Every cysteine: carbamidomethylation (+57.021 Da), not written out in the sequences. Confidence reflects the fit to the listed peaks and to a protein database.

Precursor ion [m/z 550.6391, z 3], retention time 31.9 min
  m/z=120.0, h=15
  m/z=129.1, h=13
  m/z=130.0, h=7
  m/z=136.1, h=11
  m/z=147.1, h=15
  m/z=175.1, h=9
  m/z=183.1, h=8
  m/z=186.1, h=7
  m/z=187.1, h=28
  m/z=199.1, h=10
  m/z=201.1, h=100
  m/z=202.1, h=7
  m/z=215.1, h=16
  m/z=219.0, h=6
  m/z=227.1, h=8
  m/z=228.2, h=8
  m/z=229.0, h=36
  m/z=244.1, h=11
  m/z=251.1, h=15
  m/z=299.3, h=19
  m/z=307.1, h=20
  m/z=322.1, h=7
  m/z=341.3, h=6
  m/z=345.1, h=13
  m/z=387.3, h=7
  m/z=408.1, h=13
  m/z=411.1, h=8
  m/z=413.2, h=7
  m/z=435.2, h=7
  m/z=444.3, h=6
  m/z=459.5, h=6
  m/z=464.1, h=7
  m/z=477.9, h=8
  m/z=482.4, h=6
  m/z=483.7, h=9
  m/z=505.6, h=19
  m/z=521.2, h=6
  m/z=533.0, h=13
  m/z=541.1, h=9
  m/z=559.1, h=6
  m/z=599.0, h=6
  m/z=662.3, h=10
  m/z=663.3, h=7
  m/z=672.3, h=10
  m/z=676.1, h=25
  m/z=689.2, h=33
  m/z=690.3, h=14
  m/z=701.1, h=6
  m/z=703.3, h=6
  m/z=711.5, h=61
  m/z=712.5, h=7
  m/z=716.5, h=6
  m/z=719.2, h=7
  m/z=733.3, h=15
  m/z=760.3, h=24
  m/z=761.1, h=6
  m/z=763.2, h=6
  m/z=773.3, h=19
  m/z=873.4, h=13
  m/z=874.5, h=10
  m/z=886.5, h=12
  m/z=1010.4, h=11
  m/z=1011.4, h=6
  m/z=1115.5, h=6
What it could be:
1. DLANLLHLAPALTCK 99%
Precursor mass error: -1.0 ppm
Explained intensity: 51%
Bonds covered: 10 of 14
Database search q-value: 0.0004
Taxon: Drosophila melanogaster
Observed mass: 1648.895 Da
Ions assigned: 201.1 a2; 711.5 y13(2+); 229.0 b2; 689.2 y6; 676.1 y12(2+); 760.3 y7; 307.1 y2; 505.6 y9(2+); 147.1 y1; 690.3 y6 iso1; 345.1 y6(2+); 873.4 y8; 129.1 y1-H2O; 408.1 y3; 1010.4 y9; 672.3 b13(2+) or y6-NH3; 521.2 y4; 1011.4 y9 iso1; 761.1 y7 iso1

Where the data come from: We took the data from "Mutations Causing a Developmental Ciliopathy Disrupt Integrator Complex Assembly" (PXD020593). Species listed for the study: Drosophila melanogaster and Homo sapiens. Sample conditions: strain: S2. Digestion was done with trypsin. For these measurements the instrument was Orbitrap Fusion. Fragments were measured at unit resolution, so match them within 0.5 m/z.